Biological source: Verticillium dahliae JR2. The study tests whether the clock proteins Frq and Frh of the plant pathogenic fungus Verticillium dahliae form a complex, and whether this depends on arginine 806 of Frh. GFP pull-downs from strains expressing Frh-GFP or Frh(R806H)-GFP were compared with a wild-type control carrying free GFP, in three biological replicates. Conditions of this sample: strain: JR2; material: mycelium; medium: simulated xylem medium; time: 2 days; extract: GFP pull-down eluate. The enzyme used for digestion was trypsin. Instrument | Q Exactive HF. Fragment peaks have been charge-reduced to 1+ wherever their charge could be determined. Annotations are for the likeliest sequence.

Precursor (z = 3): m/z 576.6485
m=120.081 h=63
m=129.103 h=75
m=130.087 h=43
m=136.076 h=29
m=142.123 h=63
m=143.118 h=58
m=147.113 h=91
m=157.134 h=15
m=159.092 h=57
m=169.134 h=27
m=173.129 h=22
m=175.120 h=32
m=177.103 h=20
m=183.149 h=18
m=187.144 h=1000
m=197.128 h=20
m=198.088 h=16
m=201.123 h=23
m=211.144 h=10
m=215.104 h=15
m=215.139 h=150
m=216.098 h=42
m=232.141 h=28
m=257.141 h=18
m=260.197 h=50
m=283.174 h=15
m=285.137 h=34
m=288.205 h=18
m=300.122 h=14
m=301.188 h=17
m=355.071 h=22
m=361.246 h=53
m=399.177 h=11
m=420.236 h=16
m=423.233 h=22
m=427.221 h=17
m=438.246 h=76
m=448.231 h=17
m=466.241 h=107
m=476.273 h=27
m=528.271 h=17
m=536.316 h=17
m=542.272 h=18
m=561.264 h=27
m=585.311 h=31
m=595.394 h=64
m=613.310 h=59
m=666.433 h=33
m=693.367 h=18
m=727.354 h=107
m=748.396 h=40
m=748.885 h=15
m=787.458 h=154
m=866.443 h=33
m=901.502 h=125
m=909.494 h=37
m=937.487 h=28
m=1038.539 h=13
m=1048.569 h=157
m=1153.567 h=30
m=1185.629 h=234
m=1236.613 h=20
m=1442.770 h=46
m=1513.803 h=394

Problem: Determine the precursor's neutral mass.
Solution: (m/z − 1.00728) × 3 = 1726.924 Da.

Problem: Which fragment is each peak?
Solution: y1+ +K at 147.11, y2+ +L at 260.20, y3+ +T at 361.25, y4+ +D at 476.27, y7+ +PLT at 787.46, y8+ +N at 901.50, y9+ +F at 1048.57, y10+ +H at 1185.63, y13+ +GSL at 1442.77, y14+ +A at 1513.80, b2+ +TI at 215.14, b10+ at 1038.54, y1-H2O+ at 129.10, y1-NH3+ at 130.09, y14-H2O++ at 748.40, y14-NH3++ at 748.89, b2-H2O+ at 197.13, a2+ at 187.14, internal SL-CO at 173.13, internal PL-CO at 183.15, internal AGS-H2O at 198.09, internal SL at 201.12, internal PL at 211.14, internal AGS at 216.10, internal HF-CO at 257.14, internal HF at 285.14, internal HFN at 399.18, internal PLTD at 427.22, internal PLTDT at 528.27, immonium F at 120.08

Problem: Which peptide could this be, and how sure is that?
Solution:
1. TIAGSLHFNPLTDTLK: 99%